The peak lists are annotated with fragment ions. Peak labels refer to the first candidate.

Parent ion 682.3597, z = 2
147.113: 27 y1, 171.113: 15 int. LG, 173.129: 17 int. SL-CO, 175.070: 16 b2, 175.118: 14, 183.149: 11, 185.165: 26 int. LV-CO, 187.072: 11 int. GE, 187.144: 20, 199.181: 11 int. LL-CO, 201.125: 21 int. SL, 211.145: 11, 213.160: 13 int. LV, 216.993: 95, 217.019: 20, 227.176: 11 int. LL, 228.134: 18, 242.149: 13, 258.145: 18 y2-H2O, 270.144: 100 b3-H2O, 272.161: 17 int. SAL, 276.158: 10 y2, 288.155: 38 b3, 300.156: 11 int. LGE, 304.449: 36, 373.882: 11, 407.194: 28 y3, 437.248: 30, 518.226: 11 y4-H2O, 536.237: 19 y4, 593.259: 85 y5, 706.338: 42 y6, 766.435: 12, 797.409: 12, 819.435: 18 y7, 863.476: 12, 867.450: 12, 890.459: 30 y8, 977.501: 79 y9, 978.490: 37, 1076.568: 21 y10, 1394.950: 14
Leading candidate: SSLVSALLGEMEK
How sure: 99%
Other candidates: n/a
Modifications: none
Formula: C58H102N14O21S
Calculated mass: 1362.7065 Da
Bond coverage: 11 of 12
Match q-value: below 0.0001

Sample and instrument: Organism(s): Homo sapiens. Sample details: material: cells; extract: streptavidin pull-down of biotinylated proteins. Proteins were digested with trypsin. Spectra were acquired on Q Exactive HF. Fragments with a clear isotope pattern were recalculated as singly charged ions.